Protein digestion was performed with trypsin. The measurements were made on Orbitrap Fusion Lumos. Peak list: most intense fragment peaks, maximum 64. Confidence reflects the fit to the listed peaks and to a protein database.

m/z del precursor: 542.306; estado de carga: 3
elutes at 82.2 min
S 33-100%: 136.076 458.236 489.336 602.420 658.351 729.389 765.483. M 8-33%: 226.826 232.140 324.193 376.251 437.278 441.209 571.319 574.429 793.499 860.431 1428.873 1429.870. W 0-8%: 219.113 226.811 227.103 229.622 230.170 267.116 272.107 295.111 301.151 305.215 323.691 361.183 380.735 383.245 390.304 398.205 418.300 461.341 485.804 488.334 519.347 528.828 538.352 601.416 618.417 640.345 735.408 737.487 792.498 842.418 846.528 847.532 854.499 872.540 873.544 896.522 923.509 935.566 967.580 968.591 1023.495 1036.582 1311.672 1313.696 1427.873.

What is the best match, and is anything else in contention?
(+304.21)-ALIYMASLPEGR (secure)

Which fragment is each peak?
136.076 → Imm-Y
227.103 → internal-PE
229.622 → y4 2+
232.140 → y2
267.116 → internal-YM-CO
295.111 → internal-YM
305.215 → tag ion
361.183 → y3
376.251 → b1
441.209 → y4-NH3
458.236 → y4
461.341 → a2
489.336 → b2
571.319 → y5
574.429 → a3
602.420 → b3
640.345 → y6-H2O
658.351 → y6
729.389 → y7
737.487 → a4
765.483 → b4
842.418 → y8-H2O
860.431 → y8
896.522 → b5
1023.495 → y9
1036.582 → b7-H2O

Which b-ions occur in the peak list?
b1, b2, b3, b4 and b5.

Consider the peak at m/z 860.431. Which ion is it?
m/z 860.431 is labelled y8, which refers to the last 8 residues (MASLPEGR), charge 1+.

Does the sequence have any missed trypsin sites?
There are none.